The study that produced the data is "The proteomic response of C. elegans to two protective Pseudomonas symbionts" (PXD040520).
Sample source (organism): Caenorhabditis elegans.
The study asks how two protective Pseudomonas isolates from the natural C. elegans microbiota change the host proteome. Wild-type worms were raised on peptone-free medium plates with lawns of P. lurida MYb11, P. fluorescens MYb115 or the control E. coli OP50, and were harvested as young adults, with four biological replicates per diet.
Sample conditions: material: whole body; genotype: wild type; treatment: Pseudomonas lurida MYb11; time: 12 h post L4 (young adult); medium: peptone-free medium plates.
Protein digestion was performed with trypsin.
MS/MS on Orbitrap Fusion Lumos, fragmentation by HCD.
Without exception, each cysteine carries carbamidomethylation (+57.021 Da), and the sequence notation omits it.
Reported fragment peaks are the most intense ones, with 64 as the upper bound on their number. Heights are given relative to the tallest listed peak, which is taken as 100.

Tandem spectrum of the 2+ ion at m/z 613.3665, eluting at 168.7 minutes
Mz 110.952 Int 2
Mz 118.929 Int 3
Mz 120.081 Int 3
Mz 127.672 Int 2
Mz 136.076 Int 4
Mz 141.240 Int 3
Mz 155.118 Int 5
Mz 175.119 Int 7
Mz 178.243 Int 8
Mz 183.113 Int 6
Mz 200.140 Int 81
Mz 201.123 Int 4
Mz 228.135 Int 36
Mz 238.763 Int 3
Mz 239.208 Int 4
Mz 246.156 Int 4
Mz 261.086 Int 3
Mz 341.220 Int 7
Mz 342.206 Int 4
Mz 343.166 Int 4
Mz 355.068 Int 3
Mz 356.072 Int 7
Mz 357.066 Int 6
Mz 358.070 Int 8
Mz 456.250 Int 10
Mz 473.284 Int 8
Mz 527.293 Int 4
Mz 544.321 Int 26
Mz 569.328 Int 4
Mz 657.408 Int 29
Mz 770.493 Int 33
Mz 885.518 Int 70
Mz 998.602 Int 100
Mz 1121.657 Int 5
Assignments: y1 +R at 175.119, y2 +A at 246.156, y4 +NI at 473.284, y5 +A at 544.321, y6 +L at 657.408, y7 +L at 770.493, y8 +D at 885.518, y9 +L at 998.602, b2 +NI at 228.135, b3 +L at 341.220, b4 +D at 456.250, b5 +L at 569.328, y5-NH3 at 527.293, a2 at 200.140, int ILD at 342.206
Sequences that fit:
* NILDLLANIAR - firm, 99%
Modified residues: none; Calculated mass: 1224.7190 Da; Precursor error: -0.5 ppm; Bond coverage: 8 of 10; From protein: HECT-type E3 ubiquitin transferase (eel-1, U4PBY0); Protein positions: 3311-3321; Species: Caenorhabditis elegans; Measured neutral mass: 1224.718 Da; Residues the ladder does not order: N1-I2, N8-I9